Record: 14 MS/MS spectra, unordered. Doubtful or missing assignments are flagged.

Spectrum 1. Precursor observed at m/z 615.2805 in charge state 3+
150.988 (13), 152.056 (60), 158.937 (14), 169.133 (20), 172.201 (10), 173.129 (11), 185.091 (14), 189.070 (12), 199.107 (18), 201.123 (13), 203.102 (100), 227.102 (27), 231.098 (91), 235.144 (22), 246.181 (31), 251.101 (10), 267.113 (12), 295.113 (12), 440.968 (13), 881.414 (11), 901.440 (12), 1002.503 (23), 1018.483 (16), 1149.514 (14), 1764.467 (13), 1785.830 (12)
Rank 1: TEVYMAMEYVEHDVK
How sure: 0.85
Molecular formula: C81H122N18O27S2
Precursor mass error: +1.5 ppm
Intensity explained: 44%
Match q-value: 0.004
Neutral mass: 1842.820 Da
Identified fragments: 246.181 is y2 | 1018.483 is y8 | 1149.514 is y9 | 231.098 is b2 | 203.102 is a2 | 295.113 is YM internal

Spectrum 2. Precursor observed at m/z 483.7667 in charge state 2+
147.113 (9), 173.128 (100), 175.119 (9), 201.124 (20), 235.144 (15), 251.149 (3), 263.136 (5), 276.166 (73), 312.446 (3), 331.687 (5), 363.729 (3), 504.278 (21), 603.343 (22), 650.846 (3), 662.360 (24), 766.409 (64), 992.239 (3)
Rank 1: SIYVLDTR
How sure: 0.90
Molecular formula: C43H71N11O14
Precursor mass error: +0.7 ppm
Intensity explained: 81%
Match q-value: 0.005
Neutral mass: 965.519 Da
Identified fragments: 175.119 is y1 | 276.166 is y2 | 504.278 is y4 | 603.343 is y5 | 766.409 is y6 | 201.124 is b2 | 173.128 is a2

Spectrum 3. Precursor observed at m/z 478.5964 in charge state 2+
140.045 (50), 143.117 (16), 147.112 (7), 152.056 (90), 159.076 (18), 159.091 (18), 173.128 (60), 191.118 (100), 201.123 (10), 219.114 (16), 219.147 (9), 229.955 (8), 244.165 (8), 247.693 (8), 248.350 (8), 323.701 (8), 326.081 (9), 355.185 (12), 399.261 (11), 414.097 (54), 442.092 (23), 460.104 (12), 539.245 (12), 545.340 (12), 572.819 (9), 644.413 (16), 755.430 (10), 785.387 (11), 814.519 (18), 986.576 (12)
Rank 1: no peptide assigned
Neutral mass: 955.178 Da

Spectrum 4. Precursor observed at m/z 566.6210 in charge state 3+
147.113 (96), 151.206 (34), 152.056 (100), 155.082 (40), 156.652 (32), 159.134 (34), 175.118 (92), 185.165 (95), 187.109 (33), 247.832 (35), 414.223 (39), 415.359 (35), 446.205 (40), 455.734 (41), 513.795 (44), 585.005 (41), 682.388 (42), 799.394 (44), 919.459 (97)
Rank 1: not identified
Neutral mass: 1696.841 Da

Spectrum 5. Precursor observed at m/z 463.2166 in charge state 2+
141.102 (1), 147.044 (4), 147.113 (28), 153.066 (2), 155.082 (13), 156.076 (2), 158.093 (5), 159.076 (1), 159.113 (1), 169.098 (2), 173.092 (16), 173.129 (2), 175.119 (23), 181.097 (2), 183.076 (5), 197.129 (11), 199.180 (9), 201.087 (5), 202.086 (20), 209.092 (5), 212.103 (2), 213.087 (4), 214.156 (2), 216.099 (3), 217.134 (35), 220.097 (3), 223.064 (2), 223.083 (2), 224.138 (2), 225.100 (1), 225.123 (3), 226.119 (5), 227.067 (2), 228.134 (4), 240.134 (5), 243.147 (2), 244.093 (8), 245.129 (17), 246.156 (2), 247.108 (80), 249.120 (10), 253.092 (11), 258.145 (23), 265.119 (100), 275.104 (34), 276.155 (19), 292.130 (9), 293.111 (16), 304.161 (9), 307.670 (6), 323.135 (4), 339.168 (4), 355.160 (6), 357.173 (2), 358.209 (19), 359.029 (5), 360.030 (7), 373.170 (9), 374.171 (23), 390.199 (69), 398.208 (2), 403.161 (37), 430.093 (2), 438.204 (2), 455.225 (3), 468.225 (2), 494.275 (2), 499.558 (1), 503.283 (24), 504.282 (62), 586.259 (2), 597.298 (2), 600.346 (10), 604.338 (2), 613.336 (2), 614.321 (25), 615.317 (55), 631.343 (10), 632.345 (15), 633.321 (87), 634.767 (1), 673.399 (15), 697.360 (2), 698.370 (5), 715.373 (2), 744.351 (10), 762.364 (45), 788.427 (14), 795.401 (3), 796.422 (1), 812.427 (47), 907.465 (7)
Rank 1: YEESIER
How sure: 0.70
Neutral mass: 924.419 Da
Identified fragments: 175.119 is y1 | 304.161 is y2 | 504.282 is y4 | 633.321 is y5 | 762.364 is y6 | 293.111 is b2 | 158.093 is y1-NH3 | 615.317 is y5-H2O | 744.351 is y6-H2O | 373.170 is y6-NH3++ | 275.104 is b2-H2O | 265.119 is a2

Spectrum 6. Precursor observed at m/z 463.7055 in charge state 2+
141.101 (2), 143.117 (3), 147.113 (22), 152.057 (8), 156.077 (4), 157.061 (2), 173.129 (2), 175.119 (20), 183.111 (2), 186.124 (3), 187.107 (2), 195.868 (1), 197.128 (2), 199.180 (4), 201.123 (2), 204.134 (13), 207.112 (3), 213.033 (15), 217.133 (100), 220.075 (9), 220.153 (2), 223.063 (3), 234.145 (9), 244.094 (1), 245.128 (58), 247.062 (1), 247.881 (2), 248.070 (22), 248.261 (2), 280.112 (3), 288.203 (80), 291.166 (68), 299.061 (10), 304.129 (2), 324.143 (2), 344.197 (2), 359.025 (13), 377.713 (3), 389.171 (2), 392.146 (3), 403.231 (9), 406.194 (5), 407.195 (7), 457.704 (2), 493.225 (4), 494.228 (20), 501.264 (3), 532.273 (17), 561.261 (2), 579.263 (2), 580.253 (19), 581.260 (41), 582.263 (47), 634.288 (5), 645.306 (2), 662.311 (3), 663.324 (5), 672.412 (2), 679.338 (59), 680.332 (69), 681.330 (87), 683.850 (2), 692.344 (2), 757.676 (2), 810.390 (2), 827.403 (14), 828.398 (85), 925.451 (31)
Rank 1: SC(cam)FEDIR
How sure: 0.70
Neutral mass: 925.396 Da
Identified fragments: 175.119 is y1 | 288.203 is y2 | 403.231 is y3 | 532.273 is y4 | 679.338 is y5 | 248.070 is b2 | 662.311 is y5-NH3 | 220.075 is a2 | 392.146 is FED internal

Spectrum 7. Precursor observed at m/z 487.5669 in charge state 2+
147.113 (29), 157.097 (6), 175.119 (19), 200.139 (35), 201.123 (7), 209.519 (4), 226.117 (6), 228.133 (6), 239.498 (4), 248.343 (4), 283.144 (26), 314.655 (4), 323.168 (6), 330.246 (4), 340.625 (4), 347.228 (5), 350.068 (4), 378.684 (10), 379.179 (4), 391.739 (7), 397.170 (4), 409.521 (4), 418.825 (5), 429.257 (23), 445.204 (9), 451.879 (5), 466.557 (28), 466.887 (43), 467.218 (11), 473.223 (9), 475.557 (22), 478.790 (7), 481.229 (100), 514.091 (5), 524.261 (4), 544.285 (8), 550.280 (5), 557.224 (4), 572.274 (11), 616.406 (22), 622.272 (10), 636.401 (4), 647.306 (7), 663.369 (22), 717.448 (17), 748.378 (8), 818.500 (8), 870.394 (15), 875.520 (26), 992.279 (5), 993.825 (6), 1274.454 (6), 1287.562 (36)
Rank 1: unknown
Neutral mass: 973.119 Da

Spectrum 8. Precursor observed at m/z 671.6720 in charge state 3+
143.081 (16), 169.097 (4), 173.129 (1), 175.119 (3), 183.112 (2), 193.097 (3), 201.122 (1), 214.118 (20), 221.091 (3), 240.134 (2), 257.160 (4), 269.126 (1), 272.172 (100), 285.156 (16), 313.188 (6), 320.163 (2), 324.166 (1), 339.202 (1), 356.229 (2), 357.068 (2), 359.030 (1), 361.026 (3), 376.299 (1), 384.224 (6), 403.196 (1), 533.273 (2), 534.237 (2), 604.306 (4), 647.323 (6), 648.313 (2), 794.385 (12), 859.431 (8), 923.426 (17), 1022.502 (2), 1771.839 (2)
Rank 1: unassigned
Neutral mass: 2011.994 Da

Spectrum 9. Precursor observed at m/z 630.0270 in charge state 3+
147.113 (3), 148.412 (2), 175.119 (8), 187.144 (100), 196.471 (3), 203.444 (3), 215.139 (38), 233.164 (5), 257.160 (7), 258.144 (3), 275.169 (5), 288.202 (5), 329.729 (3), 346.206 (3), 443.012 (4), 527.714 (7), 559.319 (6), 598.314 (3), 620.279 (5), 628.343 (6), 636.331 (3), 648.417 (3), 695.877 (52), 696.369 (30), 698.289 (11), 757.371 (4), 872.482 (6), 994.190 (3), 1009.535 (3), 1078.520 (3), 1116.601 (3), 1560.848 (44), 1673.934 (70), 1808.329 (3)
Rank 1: no reliable match
Neutral mass: 1887.059 Da

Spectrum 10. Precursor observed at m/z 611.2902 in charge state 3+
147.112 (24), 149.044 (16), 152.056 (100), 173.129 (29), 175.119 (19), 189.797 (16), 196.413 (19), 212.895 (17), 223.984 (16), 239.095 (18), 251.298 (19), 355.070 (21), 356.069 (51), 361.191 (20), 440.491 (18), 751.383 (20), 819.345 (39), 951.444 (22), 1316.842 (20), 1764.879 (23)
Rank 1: unassigned
Neutral mass: 1830.849 Da

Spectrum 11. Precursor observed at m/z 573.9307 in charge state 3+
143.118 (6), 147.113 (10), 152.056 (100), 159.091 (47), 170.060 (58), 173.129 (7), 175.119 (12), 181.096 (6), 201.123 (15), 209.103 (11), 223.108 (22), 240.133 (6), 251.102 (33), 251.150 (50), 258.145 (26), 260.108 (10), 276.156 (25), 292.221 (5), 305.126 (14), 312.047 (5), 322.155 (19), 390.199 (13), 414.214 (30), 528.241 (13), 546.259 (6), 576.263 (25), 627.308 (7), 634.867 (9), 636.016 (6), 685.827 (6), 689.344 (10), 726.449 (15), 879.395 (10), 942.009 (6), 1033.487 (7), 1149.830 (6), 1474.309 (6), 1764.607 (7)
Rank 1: WYSYQIDHVHDEK
How sure: 0.95
Molecular formula: C79H106N20O24
Precursor mass error: +0.8 ppm
Intensity explained: 25%
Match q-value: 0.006
Neutral mass: 1718.770 Da
Identified fragments: 147.113 is y1 | 276.156 is y2 | 528.241 is y4 | 627.308 is y5 | 879.395 is y7 | 685.827 is y11++ | 258.145 is y2-H2O | 322.155 is a2 | 159.091 is immonium W

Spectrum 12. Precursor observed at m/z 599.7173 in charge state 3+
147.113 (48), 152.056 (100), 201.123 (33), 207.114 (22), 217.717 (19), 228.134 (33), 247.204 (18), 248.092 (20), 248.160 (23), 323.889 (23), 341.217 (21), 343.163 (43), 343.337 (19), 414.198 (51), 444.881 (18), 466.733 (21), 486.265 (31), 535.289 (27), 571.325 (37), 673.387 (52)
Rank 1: unidentified
Neutral mass: 1796.130 Da

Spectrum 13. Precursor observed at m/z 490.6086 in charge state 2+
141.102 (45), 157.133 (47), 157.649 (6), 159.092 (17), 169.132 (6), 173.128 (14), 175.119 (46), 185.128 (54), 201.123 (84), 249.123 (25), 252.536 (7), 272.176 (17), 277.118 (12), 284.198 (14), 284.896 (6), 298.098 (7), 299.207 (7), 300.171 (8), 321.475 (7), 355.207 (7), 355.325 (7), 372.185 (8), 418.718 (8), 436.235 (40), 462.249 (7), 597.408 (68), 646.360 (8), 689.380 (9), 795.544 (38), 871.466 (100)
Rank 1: unidentified
Neutral mass: 979.203 Da

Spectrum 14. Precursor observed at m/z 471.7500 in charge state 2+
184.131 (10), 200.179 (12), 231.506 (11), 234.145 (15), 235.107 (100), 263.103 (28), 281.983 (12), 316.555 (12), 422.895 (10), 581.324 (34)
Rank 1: DFVSFISK
How sure: 0.75
Neutral mass: 941.485 Da
Identified fragments: 234.145 is y2 | 581.324 is y5 | 263.103 is b2 | 235.107 is a2

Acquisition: Sample organism: Caenorhabditis elegans. RNA pulldown study to find proteins that read 5-methylcytosine (m5C) and its oxidised derivatives (hm5C, hm5Cm, f5C) in C. elegans. Biotinylated RNA baits carrying modified cytosines in single-strand, double-strand and loop contexts were incubated with whole-worm lysates from gravid adults, with beads-only and unmodified-C baits as controls, in biological triplicate. The peptides result from digestion with trypsin. Source instrument: Q Exactive. Charge deconvolution was applied to those fragments whose charge was readable.